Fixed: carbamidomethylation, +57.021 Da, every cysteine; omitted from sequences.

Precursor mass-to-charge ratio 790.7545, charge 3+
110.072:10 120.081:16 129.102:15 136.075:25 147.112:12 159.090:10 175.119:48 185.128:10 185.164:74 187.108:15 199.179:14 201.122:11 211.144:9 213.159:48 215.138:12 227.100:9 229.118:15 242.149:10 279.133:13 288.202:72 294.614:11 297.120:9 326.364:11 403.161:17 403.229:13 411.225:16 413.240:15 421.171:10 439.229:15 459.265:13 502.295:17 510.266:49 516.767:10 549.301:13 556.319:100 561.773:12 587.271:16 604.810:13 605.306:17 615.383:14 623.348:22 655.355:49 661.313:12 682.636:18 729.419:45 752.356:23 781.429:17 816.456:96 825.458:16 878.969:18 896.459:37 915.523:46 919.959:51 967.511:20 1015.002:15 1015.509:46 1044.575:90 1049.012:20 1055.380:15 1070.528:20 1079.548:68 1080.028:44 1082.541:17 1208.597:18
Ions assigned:
- y7, 816.456
- y9, 1044.575
- y2, 288.202
- b5, 655.355
- y1, 175.119
- y8, 915.523
- y6, 729.419
- immonium Y, 136.075
- b11-18, 1208.597
- y4, 502.295
- b11-17^2, 605.306
- b7, 825.458
- b7^2, 413.240
- y5, 615.383
- y3, 403.229
- b11-18^2, 604.810
- b10-17^2, 561.773
- immonium H, 110.072
Top candidate: LYHIQGIEGQSVEVSNIVDIR with an M+1 precursor (prob. 0.90)
Explained intensity: 37%
Cleavages seen: 11 of 20
Source protein: Alpha-mannosidase 2 (MAN2A1, Q16706)
Residues: 851-871
Stretches of unproven order: L1-Q5, G6-I7, E8-V12

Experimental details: organism=Homo sapiens. Proteolytic enzyme: trypsin. MS/MS fragmentation: HCD.